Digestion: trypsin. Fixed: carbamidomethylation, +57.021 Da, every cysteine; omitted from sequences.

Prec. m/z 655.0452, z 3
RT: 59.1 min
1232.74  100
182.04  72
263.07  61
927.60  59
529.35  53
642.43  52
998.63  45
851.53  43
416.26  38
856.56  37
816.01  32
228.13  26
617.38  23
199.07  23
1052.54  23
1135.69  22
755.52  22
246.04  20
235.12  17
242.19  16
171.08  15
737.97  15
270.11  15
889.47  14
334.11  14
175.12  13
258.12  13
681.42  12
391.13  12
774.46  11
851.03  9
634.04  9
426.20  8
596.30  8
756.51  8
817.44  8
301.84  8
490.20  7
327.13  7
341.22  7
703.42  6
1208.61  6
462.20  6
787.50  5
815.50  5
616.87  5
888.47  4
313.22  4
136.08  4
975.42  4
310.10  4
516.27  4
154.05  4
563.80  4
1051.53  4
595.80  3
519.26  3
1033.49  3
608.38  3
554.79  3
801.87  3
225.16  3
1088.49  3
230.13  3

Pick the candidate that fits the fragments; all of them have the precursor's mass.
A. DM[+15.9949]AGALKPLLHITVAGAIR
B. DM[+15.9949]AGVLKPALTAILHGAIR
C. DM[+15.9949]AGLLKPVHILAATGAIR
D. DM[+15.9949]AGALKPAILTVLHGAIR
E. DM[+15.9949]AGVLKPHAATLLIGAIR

Best fit: E
Matched ions (b and y): 7 for A, 11 for B, 7 for C, 7 for D and 18 for E.

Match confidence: 99%
Labelled peaks:
1232.74 → y(12)
263.07 → b(2)
927.60 → y(9)
529.35 → y(5)
642.43 → y(6)
998.63 → y(10)
416.26 → y(4)
856.56 → y(8)
228.13 → int AGV
199.07 → b(2)-CH4SO
1135.69 → y(11)
755.52 → y(7)
235.12 → int PH
242.19 → int LK
270.11 → b(3)-CH4SO
334.11 → b(3)
175.12 → y(1)
391.13 → b(4)
851.03 → y(17)^2+
426.20 → b(5)-CH4SO
596.30 → b(12)-NH3^2+
490.20 → b(5)
327.13 → b(4)-CH4SO
341.22 → int AGVL
1208.61 → b(12)
462.20 → a(5)
815.50 → y(16)^2+
616.87 → y(12)^2+
595.80 → b(12)-H2O^2+